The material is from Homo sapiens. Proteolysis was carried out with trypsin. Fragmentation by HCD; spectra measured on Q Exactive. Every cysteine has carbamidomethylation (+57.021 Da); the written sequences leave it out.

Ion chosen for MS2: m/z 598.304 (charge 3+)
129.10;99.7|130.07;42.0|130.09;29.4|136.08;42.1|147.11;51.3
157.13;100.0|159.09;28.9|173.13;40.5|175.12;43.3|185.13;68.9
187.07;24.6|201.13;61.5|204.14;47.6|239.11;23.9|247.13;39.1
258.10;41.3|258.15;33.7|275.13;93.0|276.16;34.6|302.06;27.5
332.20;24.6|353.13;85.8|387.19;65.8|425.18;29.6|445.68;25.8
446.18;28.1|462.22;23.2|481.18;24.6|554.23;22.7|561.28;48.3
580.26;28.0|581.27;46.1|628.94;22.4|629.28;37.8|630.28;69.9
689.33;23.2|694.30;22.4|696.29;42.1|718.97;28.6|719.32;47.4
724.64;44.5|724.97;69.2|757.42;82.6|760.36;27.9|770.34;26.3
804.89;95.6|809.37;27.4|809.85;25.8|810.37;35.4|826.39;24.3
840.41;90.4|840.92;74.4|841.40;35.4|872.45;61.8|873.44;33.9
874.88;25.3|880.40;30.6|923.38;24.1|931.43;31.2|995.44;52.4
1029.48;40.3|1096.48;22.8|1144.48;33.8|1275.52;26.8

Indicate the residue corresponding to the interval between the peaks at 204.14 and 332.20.
A gap of 128.06 fits glutamine (Q), residue mass 128.06.

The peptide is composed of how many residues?
Number of residues: 16.

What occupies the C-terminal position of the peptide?
Lysine (K).

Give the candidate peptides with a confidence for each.
IASDENYKDPTNLQGK
How sure: firm

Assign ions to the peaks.
129.10,y1-H2O
130.09,y1-NH3
136.08,Imm-Y
147.11,y1
157.13,a2
185.13,b2
204.14,y2
332.20,y3
387.19,b4
630.28,b6
757.42,y7
804.89,y14^2+
840.41,y15^2+
872.45,y8